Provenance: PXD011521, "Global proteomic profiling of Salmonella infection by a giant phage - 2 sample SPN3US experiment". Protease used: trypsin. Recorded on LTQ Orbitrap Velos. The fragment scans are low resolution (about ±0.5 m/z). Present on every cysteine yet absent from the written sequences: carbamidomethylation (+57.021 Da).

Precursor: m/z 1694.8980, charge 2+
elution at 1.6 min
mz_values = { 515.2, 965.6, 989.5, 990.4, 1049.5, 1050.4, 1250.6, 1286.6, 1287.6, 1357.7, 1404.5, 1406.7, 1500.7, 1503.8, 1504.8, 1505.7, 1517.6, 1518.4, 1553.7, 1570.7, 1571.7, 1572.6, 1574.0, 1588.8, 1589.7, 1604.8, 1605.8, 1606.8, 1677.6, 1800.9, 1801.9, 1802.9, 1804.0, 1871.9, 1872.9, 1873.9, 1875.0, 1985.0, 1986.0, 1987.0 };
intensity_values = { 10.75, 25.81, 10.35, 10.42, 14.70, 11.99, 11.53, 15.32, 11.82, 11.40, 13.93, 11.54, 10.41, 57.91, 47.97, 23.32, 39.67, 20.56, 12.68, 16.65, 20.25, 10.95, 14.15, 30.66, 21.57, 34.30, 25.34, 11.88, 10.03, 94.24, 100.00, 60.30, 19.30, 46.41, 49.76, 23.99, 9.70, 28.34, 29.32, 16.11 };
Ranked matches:
  NQLPSGSELSLYDIAPVTPGVAVDLSHIPTAVK [probable, 90%]
PTMs: none; Monoisotopic mass: 3387.7926 Da; Error: -3.3 ppm; Share of listed intensity explained: 74%; Bonds covered: 10 of 32; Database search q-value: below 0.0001; Precursor neutral mass: 3387.781 Da
Peak labels: 515.2 y5; 965.6 y9; 1250.6 y12; 1404.5 b13; 1406.7 y14; 1500.7 b14-NH3; 1503.8 y15; 1504.8 y15 M+1; 1517.6 b14; 1518.4 b14 M+1; 1570.7 b15-H2O; 1571.7 b15-NH3; 1572.6 b15-NH3 M+1; 1574.0 y31++; 1588.8 b15; 1589.7 b15 M+1; 1604.8 y16; 1605.8 y16 M+1; 1800.9 y18; 1801.9 y18 M+1; 1871.9 y19; 1872.9 y19 M+1; 1985.0 y20; 1986.0 y20 M+1